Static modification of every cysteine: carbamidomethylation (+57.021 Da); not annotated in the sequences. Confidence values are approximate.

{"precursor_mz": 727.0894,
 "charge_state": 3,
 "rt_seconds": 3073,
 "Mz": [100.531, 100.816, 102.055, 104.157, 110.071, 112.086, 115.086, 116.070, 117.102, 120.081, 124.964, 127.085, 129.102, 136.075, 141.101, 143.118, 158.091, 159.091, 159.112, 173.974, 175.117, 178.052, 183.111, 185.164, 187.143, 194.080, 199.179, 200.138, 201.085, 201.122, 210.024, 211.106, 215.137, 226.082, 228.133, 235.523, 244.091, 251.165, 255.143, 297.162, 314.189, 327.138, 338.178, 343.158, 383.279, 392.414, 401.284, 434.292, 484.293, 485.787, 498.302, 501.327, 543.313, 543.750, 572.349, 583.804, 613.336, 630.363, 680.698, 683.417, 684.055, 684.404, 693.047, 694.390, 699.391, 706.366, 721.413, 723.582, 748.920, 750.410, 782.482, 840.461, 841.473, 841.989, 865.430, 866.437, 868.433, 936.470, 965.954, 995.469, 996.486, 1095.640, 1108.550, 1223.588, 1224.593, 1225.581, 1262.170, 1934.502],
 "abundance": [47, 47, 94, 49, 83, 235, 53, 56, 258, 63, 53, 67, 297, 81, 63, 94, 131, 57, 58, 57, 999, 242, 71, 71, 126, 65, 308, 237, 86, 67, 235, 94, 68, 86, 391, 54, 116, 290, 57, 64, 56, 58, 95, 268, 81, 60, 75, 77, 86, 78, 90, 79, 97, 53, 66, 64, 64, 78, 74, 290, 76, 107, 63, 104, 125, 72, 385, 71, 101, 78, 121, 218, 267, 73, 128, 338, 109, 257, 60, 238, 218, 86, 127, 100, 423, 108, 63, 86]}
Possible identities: {"LLRDGKVIAENLNIEGLRR": "99%"}
Calculated monoisotopic mass: 2178.2597 Da | Explained intensity: 36% | Bond coverage: 9 of 18 | From protein: Translation initiation factor IF-2 (infB, Q8CJQ8) | Protein positions: 974-992 | Protein's organism: Streptomyces coelicolor | Order taken from the database: L1-R3, G5-K6, I8-E10, L12-I14, G16-R18
Assigned peaks: 102.06 [imm. E] | 112.09 [imm. R-17] | 158.09 [y1-17] | 175.12 [y1] | 199.18 [a2] | 251.17 [y4^2] | 314.19 [y2-17] | 383.28 [b3] | 484.29 [y4-17] | 485.79 [y8^2] | 498.30 [b4] | 501.33 [y4] | 613.34 [y5-17] | 630.36 [y5] | 683.42 [b6] | 699.39 [y12^2] | 721.41 [p-17^3] | 748.92 [y13^2] | 782.48 [b7] | 840.46 [y7-17] | 841.47 [y15^2] | 1095.64 [b10]

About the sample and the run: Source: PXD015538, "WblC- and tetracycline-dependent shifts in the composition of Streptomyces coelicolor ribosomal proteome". Sample: Streptomyces coelicolor A3(2). Sample details: strain: A3(2); material: 70S ribosome fraction; genotype: wild type; treatment: untreated. For digestion, trypsin was used. Spectra from Q Exactive, fragmentation method HCD.